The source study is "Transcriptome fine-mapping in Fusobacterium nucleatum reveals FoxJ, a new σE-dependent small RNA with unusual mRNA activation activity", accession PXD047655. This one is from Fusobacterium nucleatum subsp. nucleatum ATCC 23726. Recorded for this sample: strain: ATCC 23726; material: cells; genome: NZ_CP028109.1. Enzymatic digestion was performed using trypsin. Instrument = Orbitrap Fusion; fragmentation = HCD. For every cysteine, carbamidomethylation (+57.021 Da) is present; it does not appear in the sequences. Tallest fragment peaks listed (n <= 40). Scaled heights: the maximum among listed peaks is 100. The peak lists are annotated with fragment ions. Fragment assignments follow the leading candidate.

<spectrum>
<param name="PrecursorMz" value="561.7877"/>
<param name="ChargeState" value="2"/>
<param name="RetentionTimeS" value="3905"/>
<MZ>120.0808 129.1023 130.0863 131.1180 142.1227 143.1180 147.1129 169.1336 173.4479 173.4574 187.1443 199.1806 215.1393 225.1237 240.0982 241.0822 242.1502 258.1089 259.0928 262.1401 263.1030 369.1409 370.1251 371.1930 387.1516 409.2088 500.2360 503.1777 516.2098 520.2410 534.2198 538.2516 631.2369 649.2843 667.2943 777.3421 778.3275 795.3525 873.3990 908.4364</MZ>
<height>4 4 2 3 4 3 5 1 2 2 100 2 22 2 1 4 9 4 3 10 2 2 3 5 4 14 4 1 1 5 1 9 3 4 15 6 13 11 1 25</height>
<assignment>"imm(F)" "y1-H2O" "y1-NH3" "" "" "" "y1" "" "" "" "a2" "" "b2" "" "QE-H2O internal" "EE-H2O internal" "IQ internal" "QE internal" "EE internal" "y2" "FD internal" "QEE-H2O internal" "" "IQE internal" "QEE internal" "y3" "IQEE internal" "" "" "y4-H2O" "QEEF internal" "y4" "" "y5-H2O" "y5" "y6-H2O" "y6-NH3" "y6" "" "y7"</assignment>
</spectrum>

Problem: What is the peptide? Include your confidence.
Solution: {"TIIQEEFDK": "very strong"}